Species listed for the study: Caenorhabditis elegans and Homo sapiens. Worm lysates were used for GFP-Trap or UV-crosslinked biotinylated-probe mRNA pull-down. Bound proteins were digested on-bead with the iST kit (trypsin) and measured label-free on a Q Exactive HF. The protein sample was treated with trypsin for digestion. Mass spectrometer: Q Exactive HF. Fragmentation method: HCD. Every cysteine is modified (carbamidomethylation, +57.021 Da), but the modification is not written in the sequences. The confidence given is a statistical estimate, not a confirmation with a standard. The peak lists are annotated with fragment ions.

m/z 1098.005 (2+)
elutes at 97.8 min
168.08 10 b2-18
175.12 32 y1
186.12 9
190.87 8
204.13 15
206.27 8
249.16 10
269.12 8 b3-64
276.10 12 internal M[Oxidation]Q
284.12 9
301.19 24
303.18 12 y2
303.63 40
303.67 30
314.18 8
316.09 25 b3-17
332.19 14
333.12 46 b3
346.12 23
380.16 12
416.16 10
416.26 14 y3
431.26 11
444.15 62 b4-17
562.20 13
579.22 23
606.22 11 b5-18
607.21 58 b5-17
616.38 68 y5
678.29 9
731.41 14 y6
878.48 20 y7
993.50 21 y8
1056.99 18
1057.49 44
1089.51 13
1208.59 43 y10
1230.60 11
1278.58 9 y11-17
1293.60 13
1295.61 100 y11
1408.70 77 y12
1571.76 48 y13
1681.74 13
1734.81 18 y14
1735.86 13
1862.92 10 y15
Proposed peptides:
  QGM[Oxidation]QYYLSSQDFDSLLQR (high)
Modified residues: oxidation on M3
Calculated mass: 2194.0001 Da
Cleavages seen: 13 of 17
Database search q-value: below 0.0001
Protein match: Mitochondrial ubiquitin ligase activator of NFKB 1 (MUL1, Q969V5)
Location: 215-232
Organism: Homo sapiens
Order not shown by the fragments: Q1-M3, S9-Q10, S14-L15